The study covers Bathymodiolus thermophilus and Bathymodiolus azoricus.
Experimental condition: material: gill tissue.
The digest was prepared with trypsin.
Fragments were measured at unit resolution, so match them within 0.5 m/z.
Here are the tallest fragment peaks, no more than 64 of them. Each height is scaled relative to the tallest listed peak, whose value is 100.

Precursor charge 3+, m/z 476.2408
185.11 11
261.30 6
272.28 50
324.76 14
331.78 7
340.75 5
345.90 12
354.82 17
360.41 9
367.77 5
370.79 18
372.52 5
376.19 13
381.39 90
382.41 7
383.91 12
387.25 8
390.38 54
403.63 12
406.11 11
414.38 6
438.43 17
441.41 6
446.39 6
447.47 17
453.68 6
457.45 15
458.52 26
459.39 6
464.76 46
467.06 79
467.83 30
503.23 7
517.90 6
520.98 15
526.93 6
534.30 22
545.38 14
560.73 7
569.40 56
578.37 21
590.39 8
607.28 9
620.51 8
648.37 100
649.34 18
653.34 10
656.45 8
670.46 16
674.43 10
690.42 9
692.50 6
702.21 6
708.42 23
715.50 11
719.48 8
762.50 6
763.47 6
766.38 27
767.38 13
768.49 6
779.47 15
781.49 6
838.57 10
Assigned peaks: 272.28 (y2), 324.76 (y5++), 345.90 (b6-H2O++), 354.82 (b6++), 360.41 (y6++), 381.39 (b7-H2O++), 387.25 (y3), 390.38 (b7++), 438.43 (b8-H2O++), 447.47 (b8++), 520.98 (b9++), 534.30 (y4), 569.40 (b10-H2O++), 578.37 (b10++), 590.39 (b5-NH3), 607.28 (b5), 648.37 (y5), 649.34 (y5 13C), 690.42 (b6-H2O), 708.42 (b6), 719.48 (y6), 779.47 (b7)
Putative peptide: HLIENTANFDPR - 99%
Modified residues: none
Intensity explained: 53%
Bond coverage: 6 of 11
Measured neutral mass: 1425.701 Da